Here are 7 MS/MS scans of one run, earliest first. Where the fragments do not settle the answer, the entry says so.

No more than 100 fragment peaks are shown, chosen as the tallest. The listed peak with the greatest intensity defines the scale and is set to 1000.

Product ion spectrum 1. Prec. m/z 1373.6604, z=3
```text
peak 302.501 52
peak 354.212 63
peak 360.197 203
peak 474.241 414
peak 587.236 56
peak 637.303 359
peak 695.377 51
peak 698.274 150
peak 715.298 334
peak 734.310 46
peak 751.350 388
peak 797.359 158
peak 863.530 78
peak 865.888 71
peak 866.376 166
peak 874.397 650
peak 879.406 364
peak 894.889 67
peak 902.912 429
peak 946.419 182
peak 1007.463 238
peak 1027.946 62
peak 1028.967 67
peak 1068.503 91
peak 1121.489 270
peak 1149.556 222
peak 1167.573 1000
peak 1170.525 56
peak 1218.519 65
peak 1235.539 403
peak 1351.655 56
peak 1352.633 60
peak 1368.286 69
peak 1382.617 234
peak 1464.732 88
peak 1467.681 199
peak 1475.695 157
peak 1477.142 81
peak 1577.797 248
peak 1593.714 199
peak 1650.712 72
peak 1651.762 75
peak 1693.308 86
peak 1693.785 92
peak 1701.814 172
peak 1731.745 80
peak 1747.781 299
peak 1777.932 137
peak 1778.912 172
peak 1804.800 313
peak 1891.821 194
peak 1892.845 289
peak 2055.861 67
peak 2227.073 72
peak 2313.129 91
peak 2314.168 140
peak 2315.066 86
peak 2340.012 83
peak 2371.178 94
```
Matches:
* TQQDNQPQKVPSLLSLGNNYSGPGPNFNNQQNYNQGR via the M+2 peak (confidence 99%)
Formula: C174H266N56O61; Calculated monoisotopic mass: 4115.9434 Da; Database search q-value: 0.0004; Protein match: C2H2-type domain-containing protein (A0A7M7H6M0); Location: 97-133; Organism: Nasonia vitripennis
Ion assignments: 354.212 [internal PQK] | 360.197 [y3] | 474.241 [y4] | 587.236 [b5] | 637.303 [y5] | 698.274 [b6-NH3] | 715.298 [b6] | 734.310 [y6-NH3] | 751.350 [y6] | 797.359 [y13++] | 865.888 [y15-NH3++] | 874.397 [y15++] | 879.406 [y7] | 902.912 [y16++] | 946.419 [y17++] | 1007.463 [y8] | 1027.946 [y18++] | 1068.503 [b9] | 1121.489 [y9] | 1149.556 [b10-H2O] | 1167.573 [b10] | 1170.525 [y21++] | 1218.519 [y10-NH3] | 1235.539 [y10] | 1351.655 [b12] | 1382.617 [y11] | 1464.732 [b13] | 1475.695 [y27++] | 1577.797 [b14] | 1593.714 [y13] | 1650.712 [y14] | 1693.308 [y31-NH3++] | 1701.814 [y31++] | 1747.781 [y15] | 1777.932 [b16] | 1804.800 [y16] | 1891.821 [y17] | 2313.129 [b21] | 2340.012 [y21]

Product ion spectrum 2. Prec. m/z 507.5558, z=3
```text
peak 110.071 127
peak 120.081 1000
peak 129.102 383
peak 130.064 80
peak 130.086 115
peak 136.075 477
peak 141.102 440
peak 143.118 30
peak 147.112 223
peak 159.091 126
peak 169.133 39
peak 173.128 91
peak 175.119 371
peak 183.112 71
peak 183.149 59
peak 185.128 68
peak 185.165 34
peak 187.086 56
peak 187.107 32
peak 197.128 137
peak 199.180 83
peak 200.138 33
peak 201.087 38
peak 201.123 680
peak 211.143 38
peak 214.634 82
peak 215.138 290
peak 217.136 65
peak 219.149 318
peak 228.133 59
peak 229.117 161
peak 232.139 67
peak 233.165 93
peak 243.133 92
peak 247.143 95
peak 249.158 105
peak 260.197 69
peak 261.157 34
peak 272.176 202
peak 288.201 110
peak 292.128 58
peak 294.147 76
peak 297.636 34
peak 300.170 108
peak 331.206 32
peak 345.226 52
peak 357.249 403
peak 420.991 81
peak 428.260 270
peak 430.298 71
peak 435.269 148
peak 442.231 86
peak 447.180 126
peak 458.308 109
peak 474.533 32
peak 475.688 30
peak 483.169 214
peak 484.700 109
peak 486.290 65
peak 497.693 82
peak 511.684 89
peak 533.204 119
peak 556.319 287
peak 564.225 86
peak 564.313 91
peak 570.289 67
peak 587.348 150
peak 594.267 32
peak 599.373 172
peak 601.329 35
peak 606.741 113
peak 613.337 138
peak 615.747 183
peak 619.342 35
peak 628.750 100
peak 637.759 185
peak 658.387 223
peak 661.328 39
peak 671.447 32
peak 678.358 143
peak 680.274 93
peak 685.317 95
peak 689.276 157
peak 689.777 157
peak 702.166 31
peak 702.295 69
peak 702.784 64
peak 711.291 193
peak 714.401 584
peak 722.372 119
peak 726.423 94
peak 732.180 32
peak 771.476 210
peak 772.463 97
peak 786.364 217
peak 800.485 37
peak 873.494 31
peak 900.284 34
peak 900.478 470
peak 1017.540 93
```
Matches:
* VFFDMTADGAPVGR and a calcium ion in place of two protons (+37.947 Da), position not fixed by the fragments (confidence 90%)
Protein match: Peptidyl-prolyl cis-trans isomerase (100114083, K7IM71); Location: 6-19; Organism: Nasonia vitripennis
Ion assignments: 120.081 [immonium F] | 175.119 [y1] | 214.634 [y4++] | 219.149 [a2] | 232.139 [y2] | 247.143 [b2] | 331.206 [y3] | 428.260 [y4] | 474.533 [y13+++] | 556.319 [y6] | 564.225 [y11++] | 628.750 [y12-H2O++] | 637.759 [y12++] | 702.295 [y13-H2O++] | 702.784 [y13-NH3++] | 711.291 [y13++]

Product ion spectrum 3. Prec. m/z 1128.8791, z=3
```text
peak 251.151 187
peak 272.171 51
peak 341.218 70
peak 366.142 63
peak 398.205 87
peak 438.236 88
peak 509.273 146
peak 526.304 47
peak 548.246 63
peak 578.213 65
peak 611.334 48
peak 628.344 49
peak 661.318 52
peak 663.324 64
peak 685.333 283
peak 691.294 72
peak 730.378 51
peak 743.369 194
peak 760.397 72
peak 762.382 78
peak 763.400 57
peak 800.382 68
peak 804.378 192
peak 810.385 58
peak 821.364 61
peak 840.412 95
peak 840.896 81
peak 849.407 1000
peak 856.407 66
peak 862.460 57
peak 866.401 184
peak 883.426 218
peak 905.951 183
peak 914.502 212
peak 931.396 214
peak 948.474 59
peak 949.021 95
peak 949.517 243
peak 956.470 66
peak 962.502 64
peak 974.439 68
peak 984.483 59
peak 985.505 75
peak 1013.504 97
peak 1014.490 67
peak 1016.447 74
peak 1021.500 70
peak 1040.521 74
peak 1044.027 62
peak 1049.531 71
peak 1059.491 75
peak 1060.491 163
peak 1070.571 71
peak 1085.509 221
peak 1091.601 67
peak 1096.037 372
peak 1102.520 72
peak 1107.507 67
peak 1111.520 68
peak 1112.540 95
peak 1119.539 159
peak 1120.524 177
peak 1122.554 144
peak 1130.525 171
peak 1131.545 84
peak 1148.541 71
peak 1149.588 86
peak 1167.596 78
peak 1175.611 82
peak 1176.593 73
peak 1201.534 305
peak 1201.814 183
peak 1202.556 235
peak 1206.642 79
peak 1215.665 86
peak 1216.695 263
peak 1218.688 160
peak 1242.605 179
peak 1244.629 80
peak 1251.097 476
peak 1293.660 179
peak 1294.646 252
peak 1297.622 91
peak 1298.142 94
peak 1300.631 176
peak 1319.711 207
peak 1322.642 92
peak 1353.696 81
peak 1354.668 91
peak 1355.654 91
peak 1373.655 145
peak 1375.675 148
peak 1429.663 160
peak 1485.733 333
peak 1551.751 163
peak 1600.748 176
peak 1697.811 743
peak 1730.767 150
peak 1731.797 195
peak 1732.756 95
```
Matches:
* GLLGNANNEPSDDYILPN(deam)GKVAASATDFGNGYK via the M+1 peak (confidence 90%)
Formula: C147H223N39O53; Calculated monoisotopic mass: 3382.5953 Da; Protein match: Apolipophorins (100120378, A0A7M7G5E8); Location: 2938-2970; Organism: Nasonia vitripennis
Ion assignments: 341.218 [b4] | 398.205 [internal PN(deam)GK] | 438.236 [b5-NH3] | 509.273 [b6-NH3] | 526.304 [b6] | 578.213 [internal PSDDY] | 685.333 [y6] | 691.294 [internal PSDDYI] | 743.369 [y15++] | 840.412 [y17-H2O++] | 840.896 [y17-NH3++] | 849.407 [y17++] | 866.401 [b9-NH3] | 883.426 [b9] | 905.951 [y18++] | 962.502 [y19++] | 1044.027 [y20++] | 1059.491 [y10] | 1060.491 [y10 isotope] | 1122.554 [precursor-H2O+++] | 1130.525 [y11] | 1201.534 [y12] | 1202.556 [y23++] | 1242.605 [y24-NH3++] | 1251.097 [y24++] | 1300.631 [y13] | 1429.663 [y27++] | 1485.733 [y15] | 1600.748 [y16] | 1697.811 [y17]

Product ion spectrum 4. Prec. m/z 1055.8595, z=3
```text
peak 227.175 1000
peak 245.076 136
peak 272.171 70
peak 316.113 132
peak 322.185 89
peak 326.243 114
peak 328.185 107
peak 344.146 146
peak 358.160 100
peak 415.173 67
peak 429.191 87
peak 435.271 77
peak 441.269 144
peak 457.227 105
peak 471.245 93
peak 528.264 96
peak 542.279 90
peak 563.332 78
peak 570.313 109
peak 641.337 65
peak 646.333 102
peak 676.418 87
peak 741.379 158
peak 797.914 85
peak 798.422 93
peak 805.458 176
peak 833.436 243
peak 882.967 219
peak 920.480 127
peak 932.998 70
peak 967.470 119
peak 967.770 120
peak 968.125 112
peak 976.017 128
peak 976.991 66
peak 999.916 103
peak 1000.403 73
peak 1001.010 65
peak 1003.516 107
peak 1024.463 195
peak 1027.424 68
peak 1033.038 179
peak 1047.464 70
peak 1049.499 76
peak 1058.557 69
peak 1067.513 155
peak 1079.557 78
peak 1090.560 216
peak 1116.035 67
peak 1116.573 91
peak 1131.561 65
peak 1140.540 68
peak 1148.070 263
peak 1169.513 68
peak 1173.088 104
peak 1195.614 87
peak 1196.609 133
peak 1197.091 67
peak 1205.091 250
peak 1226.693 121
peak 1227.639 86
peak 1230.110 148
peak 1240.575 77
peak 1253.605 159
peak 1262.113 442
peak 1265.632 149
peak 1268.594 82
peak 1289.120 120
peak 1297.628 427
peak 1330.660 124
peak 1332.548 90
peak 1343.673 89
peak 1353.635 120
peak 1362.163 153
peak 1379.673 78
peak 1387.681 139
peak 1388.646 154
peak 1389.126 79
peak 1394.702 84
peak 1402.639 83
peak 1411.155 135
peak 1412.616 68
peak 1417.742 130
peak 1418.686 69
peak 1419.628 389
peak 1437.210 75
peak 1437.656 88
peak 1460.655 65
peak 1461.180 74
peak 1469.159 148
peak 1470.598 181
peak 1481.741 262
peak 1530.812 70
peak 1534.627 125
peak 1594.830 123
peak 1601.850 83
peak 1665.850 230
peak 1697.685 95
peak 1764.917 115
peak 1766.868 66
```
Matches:
* LLVDEANNDDNSVVALSQAKM(ox)DELQLFR via the M+2 peak (confidence 99%)
Formula: C134H219N37O49S; Calculated monoisotopic mass: 3162.5503 Da; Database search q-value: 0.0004; Protein match: vesicle-fusing ATPase (A0A7M7G6V3); Location: 24-51; Organism: Nasonia vitripennis
Ion assignments: 227.175 [b2] | 245.076 [internal DE] | 316.113 [internal DEA] | 322.185 [y2] | 326.243 [b3] | 328.185 [internal LVD] | 344.146 [internal VDE] | 358.160 [internal DEL] | 435.271 [y3] | 441.269 [b4] | 457.227 [internal LVDE] | 563.332 [y4] | 570.313 [b5] | 676.418 [y5] | 741.379 [y12++] | 797.914 [y13++] | 798.422 [y13++ isotope] | 805.458 [y6] | 833.436 [y14++] | 882.967 [y15++] | 920.480 [y7] | 976.017 [y17++] | 1003.516 [y8-CH4SO] | 1033.038 [y18++] | 1049.499 [precursor-NH3+++] | 1058.557 [y19-CH4SO++] | 1067.513 [y8] | 1090.560 [y19++] | 1148.070 [y20++] | 1173.088 [y21-CH4SO++] | 1195.614 [y9] | 1196.609 [y9 isotope] | 1205.091 [y21++] | 1230.110 [y22-CH4SO++] | 1253.605 [y22-NH3++] | 1262.113 [y22++] | 1265.632 [y23-CH4SO++] | 1289.120 [y23-NH3++] | 1297.628 [y23++] | 1353.635 [y24-NH3++] | 1362.163 [y24++] | 1394.702 [y11] | 1411.155 [y25-NH3++] | 1417.742 [y12-CH4SO] | 1481.741 [y12] | 1594.830 [y13] | 1665.850 [y14] | 1764.917 [y15]

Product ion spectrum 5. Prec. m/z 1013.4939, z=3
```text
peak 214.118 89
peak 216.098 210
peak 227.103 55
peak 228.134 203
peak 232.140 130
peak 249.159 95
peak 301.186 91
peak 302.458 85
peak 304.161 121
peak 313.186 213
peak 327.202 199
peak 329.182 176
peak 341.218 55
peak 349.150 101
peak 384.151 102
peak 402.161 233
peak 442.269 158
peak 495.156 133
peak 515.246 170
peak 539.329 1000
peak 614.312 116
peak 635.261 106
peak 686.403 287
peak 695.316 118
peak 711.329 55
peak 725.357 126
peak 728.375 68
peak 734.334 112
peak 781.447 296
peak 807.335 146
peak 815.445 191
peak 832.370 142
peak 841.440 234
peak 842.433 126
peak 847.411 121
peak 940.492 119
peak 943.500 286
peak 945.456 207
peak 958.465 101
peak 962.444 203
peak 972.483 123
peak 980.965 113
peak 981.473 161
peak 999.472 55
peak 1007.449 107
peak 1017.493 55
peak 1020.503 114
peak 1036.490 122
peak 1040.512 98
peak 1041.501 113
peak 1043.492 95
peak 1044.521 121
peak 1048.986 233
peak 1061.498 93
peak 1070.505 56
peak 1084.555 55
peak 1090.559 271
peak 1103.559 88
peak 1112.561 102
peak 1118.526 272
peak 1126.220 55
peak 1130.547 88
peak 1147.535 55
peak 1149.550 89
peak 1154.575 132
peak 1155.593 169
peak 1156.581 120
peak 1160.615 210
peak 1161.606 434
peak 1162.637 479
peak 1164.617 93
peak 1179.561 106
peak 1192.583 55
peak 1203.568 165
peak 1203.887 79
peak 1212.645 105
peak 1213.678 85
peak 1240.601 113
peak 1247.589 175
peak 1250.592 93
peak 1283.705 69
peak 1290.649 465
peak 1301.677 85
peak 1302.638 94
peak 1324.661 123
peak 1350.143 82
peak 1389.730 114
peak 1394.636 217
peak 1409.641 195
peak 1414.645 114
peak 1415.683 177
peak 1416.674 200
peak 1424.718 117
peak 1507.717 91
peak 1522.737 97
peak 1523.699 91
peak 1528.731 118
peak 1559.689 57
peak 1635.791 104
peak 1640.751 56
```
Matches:
* LPESSNIEEFKQ(deam)QLFEGVDLVTDDER (confidence 70%)
* LPESSNIEEFKQQ(deam)LFEGVDLVTDDER (confidence 15%)
* LPESSNIEEFKQQLFEGVDLVTDDER via the M+1 peak (confidence 10%)
Protein match: Fatty acid synthase (100121447, A0A7M7GC03); Location: 39-64; Organism: Nasonia vitripennis
Ion assignments under the best match: 304.161 [y2] | 402.161 [y3-NH3] | 635.261 [y5] | 734.334 [y6] | 847.411 [y7] | 962.444 [y8] | 980.965 [b17-NH3++] | 981.473 [b17-NH3++ isotope] | 999.472 [b9] | 1020.503 [y17++] | 1043.492 [y9-H2O] | 1061.498 [y9] | 1118.526 [y10] | 1149.550 [y19++] | 1247.589 [y11] | 1350.143 [y23++] | 1394.636 [y12] | 1414.645 [y24++] | 1507.717 [y13] | 1635.791 [y14]

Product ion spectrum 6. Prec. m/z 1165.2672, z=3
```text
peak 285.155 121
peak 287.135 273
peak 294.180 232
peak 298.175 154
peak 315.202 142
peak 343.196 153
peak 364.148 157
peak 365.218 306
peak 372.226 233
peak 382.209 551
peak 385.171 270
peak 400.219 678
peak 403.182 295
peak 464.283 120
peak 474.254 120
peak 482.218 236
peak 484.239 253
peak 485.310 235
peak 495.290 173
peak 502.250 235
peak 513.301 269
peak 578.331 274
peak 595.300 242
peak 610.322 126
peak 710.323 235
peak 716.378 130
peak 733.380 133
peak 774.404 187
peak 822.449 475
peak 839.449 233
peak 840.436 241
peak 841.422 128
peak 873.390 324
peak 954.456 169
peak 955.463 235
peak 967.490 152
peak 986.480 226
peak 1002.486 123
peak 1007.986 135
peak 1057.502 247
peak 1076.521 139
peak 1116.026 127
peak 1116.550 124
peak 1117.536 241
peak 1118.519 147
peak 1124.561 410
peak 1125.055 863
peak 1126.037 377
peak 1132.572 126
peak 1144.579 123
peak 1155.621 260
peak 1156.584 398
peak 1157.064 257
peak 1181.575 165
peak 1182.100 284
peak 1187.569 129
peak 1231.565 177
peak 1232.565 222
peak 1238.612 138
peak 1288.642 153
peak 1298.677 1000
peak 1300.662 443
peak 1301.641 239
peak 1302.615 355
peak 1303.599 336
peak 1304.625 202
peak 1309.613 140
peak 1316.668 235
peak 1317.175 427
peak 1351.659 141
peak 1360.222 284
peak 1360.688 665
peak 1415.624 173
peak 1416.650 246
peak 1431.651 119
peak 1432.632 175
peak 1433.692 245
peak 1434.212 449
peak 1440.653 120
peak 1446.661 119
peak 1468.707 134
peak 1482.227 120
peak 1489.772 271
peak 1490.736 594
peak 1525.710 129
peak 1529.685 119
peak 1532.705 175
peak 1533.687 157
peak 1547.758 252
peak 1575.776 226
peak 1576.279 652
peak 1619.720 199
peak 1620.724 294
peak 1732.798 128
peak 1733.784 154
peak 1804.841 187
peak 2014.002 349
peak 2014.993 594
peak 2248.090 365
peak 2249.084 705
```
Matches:
* SAALGINFSGTLIPHPIALSTEAN(deam)YDFNNVAFK (confidence 40%)
* SAALGINFSGTLIPHPIALSTEANYDFN(deam)NVAFK (confidence 35%)
Ion assignments under the best match: 285.155 [internal GIN] | 294.180 [y2] | 315.202 [a4] | 343.196 [b4] | 365.218 [y3] | 372.226 [a5] | 382.209 [b5-H2O] | 400.219 [b5] | 464.283 [y4] | 485.310 [a6] | 495.290 [b6-H2O] | 513.301 [b6] | 578.331 [y5] | 610.322 [b7-NH3] | 774.404 [b8] | 839.449 [y7] | 954.456 [y8] | 1002.486 [b11-NH3] | 1007.986 [y18++] | 1076.521 [y19++] | 1116.026 [y20-H2O++] | 1116.550 [y20-NH3++] | 1117.536 [y9] | 1125.055 [y20++] | 1181.575 [y21++] | 1232.565 [y10] | 1288.642 [y23++] | 1303.599 [y11] | 1317.175 [y24++] | 1351.659 [y25-H2O++] | 1360.688 [y25++] | 1415.624 [y12-NH3] | 1432.632 [y12] | 1434.212 [y26++] | 1482.227 [y27-H2O++] | 1533.687 [y13] | 1547.758 [y28++] | 1576.279 [y29++] | 1620.724 [y14] | 1733.784 [y15] | 1804.841 [y16] | 2014.993 [y18] | 2249.084 [y20]

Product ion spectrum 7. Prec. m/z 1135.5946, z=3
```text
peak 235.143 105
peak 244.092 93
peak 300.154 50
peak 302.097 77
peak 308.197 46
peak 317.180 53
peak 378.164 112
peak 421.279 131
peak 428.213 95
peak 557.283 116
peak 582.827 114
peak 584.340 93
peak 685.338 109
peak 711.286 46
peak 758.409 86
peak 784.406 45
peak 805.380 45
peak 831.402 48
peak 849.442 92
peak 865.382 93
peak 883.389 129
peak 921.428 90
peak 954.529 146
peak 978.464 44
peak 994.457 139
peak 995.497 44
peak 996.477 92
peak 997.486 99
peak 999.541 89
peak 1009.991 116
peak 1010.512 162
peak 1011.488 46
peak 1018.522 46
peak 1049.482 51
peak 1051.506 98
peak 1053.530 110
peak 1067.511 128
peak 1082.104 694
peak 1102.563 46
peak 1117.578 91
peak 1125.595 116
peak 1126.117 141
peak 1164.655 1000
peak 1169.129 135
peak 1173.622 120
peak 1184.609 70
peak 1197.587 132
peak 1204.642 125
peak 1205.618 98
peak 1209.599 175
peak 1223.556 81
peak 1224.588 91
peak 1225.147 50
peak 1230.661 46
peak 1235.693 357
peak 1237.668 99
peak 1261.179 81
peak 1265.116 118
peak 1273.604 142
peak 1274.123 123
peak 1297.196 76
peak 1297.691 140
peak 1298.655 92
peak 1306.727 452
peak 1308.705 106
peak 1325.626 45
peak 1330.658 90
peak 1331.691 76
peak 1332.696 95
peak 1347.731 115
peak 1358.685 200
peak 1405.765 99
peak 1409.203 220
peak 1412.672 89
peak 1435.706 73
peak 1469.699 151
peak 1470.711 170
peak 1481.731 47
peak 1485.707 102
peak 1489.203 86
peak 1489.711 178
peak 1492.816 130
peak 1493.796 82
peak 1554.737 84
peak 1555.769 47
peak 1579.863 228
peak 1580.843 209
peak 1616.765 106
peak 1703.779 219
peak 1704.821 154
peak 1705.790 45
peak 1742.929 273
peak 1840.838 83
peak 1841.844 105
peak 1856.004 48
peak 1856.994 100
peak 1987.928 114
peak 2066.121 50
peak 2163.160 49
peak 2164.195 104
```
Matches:
* YVDEGFTALASSPPLIYSSVAAPLGLVQHLC(cam)K via the M+1 peak (confidence 99%)
Formula: C156H243N37O46S; Calculated monoisotopic mass: 3402.7534 Da; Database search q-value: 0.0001
Ion assignments: 235.143 [a2] | 302.097 [internal DEG] | 308.197 [internal PPL] | 378.164 [b3] | 421.279 [internal PPLI] | 557.283 [y4] | 582.827 [y10++] | 584.340 [internal PPLIY] | 685.338 [y5] | 711.286 [b6] | 784.406 [y6] | 865.382 [b8-H2O] | 883.389 [b8] | 954.529 [y8] | 978.464 [b9-H2O] | 996.477 [b9] | 997.486 [b9 isotope] | 1049.482 [b10-H2O] | 1067.511 [b10] | 1082.104 [y20++] | 1164.655 [y10] | 1169.129 [y22++] | 1204.642 [y23++] | 1223.556 [b12-H2O] | 1235.693 [y11] | 1261.179 [y24++] | 1306.727 [y12] | 1492.816 [y14] | 1579.863 [y15] | 1742.929 [y16] | 1856.004 [y17] | 1856.994 [y17 isotope] | 2066.121 [y19] | 2163.160 [y20]

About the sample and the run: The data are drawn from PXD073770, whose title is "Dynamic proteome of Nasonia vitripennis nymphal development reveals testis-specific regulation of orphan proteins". organism=Nasonia vitripennis. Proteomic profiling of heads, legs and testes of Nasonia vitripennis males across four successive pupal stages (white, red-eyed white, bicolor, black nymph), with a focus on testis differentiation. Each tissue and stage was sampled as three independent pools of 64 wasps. Proteolysis was carried out with trypsin. Measurements were performed with Q Exactive HF as the instrument.